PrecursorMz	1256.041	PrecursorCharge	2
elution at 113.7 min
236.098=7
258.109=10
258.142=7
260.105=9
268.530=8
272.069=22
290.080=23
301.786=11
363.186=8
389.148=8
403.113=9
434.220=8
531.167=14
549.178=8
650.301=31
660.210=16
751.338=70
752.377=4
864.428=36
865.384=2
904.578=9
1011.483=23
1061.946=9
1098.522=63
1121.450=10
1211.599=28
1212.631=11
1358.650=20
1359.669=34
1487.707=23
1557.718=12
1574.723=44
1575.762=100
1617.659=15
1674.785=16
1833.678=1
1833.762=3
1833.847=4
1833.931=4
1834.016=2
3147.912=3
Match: EC(+57.02)MQEC(+57.02)VSEFISFITSEASEK
Est. probability: 99%
Mods: carbamidomethylation on C2 and carbamidomethylation on C6
Monoisotopic mass: 2510.0651 Da
Explained intensity: 65%
Matched peaks: 258.142 = y2-H2O, 260.105 = int MQ, 272.069 = b2-H2O, 290.080 = b2, 363.186 = y3, 389.148 = int MQE, 403.113 = b3-H2O, 434.220 = y4, 531.167 = b4-H2O, 549.178 = b4, 650.301 = y6, 660.210 = b5-H2O, 751.338 = y7, 864.428 = y8, 1011.483 = y9, 1098.522 = y10, 1211.599 = y11, 1358.650 = y12, 1487.707 = y13, 1557.718 = y14-NH3, 1574.723 = y14, 1833.847 = y16

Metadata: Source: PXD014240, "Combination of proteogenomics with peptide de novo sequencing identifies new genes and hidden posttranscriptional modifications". Sample: Sordaria macrospora. Recorded for this sample: strain: R19027 (wild type); genotype: wild type; genome: PRJNA391581; material: mycelium; time: 7 days; medium: BMM liquid medium; method: trypsin digestion, pH 8. Proteolysis was carried out with trypsin.